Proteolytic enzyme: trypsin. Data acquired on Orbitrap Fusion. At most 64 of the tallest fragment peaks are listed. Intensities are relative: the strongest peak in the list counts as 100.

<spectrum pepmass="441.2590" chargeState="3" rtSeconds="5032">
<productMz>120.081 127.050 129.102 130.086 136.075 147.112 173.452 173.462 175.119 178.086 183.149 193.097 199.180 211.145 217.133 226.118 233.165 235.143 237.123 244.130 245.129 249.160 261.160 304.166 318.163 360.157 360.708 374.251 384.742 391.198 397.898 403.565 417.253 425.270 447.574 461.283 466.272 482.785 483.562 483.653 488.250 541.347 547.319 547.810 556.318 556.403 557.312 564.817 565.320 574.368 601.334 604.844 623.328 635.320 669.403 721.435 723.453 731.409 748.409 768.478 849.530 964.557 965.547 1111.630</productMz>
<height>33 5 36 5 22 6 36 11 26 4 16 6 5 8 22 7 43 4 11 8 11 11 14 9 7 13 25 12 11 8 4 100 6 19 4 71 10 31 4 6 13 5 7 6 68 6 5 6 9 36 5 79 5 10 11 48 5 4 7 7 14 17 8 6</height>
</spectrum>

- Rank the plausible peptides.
  LPFDKFISAKR
ID confidence: near certain

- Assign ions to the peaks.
  120.08 = immonium F; 175.12 = y(1)+; 183.15 = a(2)+; 211.15 = b(2)+; 217.13 = int PF-CO; 233.17 = int FI-CO; 244.13 = int DK; 245.13 = int PF; 261.16 = int FI; 360.16 = int PFD; 374.25 = y(3)+; 391.20 = int FDK; 403.57 = y(10)+++; 425.27 = y(7)++; 461.28 = y(4)+; 482.79 = y(8)++; 488.25 = int PFDK; 547.32 = y(9)-H2O++; 547.81 = y(9)-NH3++; 556.32 = y(9)++; 565.32 = b(10)-H2O++; 574.37 = y(5)+; 601.33 = b(5)+; 604.84 = y(10)++; 635.32 = int PFDKF; 721.44 = y(6)+; 748.41 = b(6)+; 849.53 = y(7)+; 964.56 = y(8)+; 1111.63 = y(9)+